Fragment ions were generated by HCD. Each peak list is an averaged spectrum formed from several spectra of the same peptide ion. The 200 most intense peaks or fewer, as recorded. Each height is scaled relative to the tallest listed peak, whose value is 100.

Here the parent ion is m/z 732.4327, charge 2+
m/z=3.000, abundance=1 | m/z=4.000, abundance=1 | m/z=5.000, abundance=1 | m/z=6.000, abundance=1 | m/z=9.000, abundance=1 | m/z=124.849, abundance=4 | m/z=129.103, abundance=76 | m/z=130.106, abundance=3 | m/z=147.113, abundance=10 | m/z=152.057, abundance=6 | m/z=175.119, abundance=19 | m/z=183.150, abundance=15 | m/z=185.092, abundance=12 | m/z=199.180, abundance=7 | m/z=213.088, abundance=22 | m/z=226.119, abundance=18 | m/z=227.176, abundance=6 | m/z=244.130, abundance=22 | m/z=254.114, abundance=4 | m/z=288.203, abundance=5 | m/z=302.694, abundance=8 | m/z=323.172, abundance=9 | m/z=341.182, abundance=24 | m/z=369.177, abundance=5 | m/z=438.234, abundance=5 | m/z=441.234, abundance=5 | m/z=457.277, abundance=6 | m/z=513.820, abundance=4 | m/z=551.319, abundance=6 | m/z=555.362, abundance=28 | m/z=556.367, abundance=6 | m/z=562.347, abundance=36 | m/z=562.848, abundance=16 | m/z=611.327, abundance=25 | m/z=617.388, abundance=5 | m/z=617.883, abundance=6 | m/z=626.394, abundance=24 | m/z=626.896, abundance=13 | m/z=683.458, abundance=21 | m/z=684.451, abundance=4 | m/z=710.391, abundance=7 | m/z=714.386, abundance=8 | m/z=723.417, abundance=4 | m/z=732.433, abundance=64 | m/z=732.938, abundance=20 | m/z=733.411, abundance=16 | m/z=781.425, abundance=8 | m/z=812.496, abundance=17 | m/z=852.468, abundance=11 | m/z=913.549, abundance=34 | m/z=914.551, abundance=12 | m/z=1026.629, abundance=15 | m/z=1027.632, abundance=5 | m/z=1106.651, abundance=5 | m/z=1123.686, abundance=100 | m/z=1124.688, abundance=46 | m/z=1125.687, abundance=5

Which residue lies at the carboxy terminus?
Arginine, written R.

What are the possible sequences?
PDKPITEKPLAVR, probability 99%

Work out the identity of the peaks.
175.119 is y1; 555.362 is y5; 683.458 is y6; 812.496 is y7; 913.549 is y8; 457.277 is y8 2+; 1026.629 is y9; 513.820 is y9 2+; 1123.686 is y10; 562.347 is y10 2+; 626.394 is y11 2+; 213.088 is b2; 341.182 is b3; 438.234 is b4; 551.319 is b5; 1106.651 is y10-NH3; 617.388 is y11-H2O 2+; 617.883 is y11-NH3 2+; 323.172 is b3-H2O; 185.092 is a2; 732.433 is parent 2+; 244.130 is internal-DK; 441.234 is internal-PITE; 556.367 is y5 isotope; 562.848 is y10 2+ isotope; 626.896 is y11 2+ isotope; 684.451 is y6 isotope; 732.938 is parent 2+ isotope; 914.551 is y8 isotope; 1027.632 is y9 isotope; 1124.688 is y10 isotope; 1125.687 is y10 2nd isotope

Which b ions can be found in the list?
b2, b3, b4 and b5.

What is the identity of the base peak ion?
The ion at m/z 1123.686 is y10, corresponding to the last 10 residues (PITEKPLAVR), charge 1+.